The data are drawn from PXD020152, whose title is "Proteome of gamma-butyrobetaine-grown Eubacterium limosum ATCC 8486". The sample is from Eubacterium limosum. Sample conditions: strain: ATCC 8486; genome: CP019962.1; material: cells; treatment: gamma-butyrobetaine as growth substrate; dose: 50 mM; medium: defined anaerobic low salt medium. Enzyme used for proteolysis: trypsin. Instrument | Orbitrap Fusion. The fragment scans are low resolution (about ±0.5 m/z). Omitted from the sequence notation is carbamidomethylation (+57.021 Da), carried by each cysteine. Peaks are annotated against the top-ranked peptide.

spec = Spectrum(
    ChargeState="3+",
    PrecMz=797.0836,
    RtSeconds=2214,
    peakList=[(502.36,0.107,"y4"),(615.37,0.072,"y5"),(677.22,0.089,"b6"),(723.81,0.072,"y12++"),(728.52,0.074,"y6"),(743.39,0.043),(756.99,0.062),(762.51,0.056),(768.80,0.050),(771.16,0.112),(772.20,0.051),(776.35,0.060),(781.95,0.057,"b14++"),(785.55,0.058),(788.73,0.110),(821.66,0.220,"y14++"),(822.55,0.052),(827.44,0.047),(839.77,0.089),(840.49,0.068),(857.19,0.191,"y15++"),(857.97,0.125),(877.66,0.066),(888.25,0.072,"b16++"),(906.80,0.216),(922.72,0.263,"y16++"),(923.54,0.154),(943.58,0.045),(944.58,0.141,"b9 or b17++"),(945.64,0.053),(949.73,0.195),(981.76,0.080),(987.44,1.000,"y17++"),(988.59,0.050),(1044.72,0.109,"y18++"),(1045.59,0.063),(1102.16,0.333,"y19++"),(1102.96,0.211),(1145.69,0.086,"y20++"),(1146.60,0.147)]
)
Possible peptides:
1. VSDDEMAPVFLKDDVLIVEVR 0.99
Modified residues: none | Monoisotopic mass: 2388.2247 Da | Mass error: +1.8 ppm | Explained intensity: 56% | Bond coverage: 12 of 20 | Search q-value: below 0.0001 | Protein match: XRE family transcriptional regulator (B2M23_19735, A0AAC9W501) | Residues: 112-132